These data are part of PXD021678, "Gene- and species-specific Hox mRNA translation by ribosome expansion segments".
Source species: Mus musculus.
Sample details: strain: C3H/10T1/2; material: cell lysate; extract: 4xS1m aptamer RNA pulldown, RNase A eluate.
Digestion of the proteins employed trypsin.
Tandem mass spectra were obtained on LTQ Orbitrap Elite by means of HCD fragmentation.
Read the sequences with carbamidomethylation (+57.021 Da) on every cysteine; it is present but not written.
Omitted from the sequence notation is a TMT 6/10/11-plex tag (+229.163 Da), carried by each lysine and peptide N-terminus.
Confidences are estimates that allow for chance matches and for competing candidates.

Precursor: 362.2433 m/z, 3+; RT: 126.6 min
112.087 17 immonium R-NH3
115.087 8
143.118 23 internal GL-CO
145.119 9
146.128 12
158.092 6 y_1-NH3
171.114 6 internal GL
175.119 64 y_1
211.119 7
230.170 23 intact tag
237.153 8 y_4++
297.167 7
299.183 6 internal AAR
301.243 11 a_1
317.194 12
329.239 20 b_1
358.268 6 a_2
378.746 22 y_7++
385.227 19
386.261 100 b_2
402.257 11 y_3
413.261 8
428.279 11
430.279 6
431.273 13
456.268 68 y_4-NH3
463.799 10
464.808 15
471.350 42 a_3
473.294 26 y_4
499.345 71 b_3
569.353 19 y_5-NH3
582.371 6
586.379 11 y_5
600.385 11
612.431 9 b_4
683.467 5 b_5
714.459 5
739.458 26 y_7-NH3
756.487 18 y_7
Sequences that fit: {"VGLIAARR": "very high, 99%"}
Chemical formula: C45[13C]4H90N15[15N]O11
Theoretical neutral mass: 1083.7080 Da
Precursor error: +0.1 ppm
Explained intensity: 79%
Bonds covered: 6 of 7
From protein: Large ribosomal subunit protein uL2 (Rpl8, P62918)
Position in protein: 235-242
Organism: Mus musculus